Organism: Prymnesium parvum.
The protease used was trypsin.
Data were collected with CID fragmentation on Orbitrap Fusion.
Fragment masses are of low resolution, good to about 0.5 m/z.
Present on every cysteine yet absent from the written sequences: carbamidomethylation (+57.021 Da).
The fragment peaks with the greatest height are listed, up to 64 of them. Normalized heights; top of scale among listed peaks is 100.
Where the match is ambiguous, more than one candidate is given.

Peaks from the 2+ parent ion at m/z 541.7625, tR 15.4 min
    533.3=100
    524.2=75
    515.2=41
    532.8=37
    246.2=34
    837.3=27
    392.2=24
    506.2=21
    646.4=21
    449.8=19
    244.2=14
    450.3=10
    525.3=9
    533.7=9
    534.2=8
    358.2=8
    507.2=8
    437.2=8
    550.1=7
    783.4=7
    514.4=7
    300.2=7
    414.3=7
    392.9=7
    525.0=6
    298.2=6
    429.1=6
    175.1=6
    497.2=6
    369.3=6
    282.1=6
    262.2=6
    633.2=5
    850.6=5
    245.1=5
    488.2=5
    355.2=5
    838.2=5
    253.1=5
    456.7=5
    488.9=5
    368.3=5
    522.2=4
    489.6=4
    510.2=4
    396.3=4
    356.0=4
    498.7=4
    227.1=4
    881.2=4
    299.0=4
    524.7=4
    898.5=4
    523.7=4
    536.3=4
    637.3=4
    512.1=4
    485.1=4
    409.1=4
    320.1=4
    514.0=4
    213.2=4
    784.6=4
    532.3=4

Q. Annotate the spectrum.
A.
175.1	y1 +R
246.2	y2 +A
533.3	y5 +SAE
646.4	y6 +L
783.4	y7 +H
392.2	y7++
898.5	y8 +D
449.8	y8++
300.2	b3 +SPD
437.2	b4 +H
637.3	b6 +LS
837.3	b8 +AE
358.2	y3-NH3
282.1	b3-H2O
532.3	b5-H2O
532.8	p-H2O++
784.6	y7 isotope
838.2	b8 isotope

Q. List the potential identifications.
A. {"SPDHLSAEAR": "99%"}

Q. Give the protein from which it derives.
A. non-specific serine/threonine protein kinase (AB1Y20_019401, A0AB34JUI1), residues 269 to 278.

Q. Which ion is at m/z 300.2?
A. m/z 300.2 represents b3, namely the first 3 residues (SPD), charge 1+.

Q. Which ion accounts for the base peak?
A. The peak at m/z 533.3 is assigned to y5, which represents the last 5 residues (SAEAR), charge 1+.

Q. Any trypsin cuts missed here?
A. None.